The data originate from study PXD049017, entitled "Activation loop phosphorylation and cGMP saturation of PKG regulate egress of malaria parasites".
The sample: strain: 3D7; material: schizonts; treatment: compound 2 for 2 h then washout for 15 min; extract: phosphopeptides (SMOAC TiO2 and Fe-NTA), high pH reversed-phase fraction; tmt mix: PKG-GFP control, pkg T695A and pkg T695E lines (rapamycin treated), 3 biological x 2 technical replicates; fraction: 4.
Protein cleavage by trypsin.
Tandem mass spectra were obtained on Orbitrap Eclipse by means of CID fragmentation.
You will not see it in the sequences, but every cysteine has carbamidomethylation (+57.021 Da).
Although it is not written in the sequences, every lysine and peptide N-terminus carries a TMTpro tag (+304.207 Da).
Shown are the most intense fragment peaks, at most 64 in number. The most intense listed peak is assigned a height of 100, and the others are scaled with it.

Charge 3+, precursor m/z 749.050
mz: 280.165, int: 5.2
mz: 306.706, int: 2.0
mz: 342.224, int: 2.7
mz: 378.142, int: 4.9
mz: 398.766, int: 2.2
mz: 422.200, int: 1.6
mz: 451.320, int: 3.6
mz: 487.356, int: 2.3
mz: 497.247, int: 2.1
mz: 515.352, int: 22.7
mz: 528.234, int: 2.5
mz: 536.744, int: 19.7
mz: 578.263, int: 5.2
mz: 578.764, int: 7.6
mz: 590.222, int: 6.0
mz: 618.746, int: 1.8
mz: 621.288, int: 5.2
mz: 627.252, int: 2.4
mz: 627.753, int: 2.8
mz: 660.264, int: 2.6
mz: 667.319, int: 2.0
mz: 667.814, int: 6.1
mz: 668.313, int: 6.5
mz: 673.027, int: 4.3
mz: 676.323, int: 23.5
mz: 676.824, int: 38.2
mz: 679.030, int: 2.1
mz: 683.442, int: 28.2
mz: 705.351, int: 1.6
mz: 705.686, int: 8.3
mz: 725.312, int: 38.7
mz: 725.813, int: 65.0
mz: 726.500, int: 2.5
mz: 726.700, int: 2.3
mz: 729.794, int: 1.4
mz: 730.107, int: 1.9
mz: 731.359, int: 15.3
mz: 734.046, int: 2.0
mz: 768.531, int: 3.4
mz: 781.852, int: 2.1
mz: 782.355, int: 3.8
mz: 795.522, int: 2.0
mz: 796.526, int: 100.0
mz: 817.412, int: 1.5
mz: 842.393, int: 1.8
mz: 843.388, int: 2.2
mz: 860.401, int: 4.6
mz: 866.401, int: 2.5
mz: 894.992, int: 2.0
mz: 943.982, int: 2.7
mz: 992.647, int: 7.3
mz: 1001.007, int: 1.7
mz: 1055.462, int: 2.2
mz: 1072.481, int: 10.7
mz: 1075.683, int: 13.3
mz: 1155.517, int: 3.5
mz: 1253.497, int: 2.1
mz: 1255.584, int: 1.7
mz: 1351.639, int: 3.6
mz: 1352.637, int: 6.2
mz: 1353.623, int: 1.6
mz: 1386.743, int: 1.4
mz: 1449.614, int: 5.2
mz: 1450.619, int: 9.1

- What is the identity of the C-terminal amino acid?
  The residue is leucine or isoleucine (L/I).

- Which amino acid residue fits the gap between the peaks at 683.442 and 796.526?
  The peaks are 113.084 apart, matching leucine or isoleucine (L/I) with residue mass 113.084.

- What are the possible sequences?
  * PIPALPVT(ph)PDEPHHNNI, probability 0.99

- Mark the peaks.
  y4+ 497.25 | y6+ 731.36 | y7+ 860.40 | y9+ 1072.48 | y9++ 536.74 | y10+ 1253.50 | y10++ 627.25 | y12+ 1449.61 | y12++ 725.31 | y13++ 781.85 | b2+ 515.35 | b4+ 683.44 | b5+ 796.53 | b7+ 992.65 | y7-H2O+ 842.39 | y9-NH3+ 1055.46 | y9-NH3++ 528.23 | y10-H3PO4+ 1155.52 | y10-H3PO4++ 578.26 | y12-H3PO4+ 1351.64 | y12-H3PO4++ 676.32 | b8-H3PO4+ 1075.68 | a2+ 487.36 | a5+ 768.53 | int. PVT(ph) 378.14 | int. PVT(ph)PD 590.22 | y10++ M+1 627.75 | y12-H3PO4++ M+1 676.82 | y12++ M+1 725.81 | y13++ M+1 782.36 | y12+ M+1 1450.62

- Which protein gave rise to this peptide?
  Gamete antigen 27/25 (PF3D7_1302100, Q8IEU2), residues 201 to 217.

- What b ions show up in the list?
  b2, b4, b5 and b7.

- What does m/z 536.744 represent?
  m/z 536.744 is assigned as y9++, that is, the last 9 residues (PDEPHHNNI), charge 2+.

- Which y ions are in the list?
  y4, y6, y7, y9, y10, y12 and y13.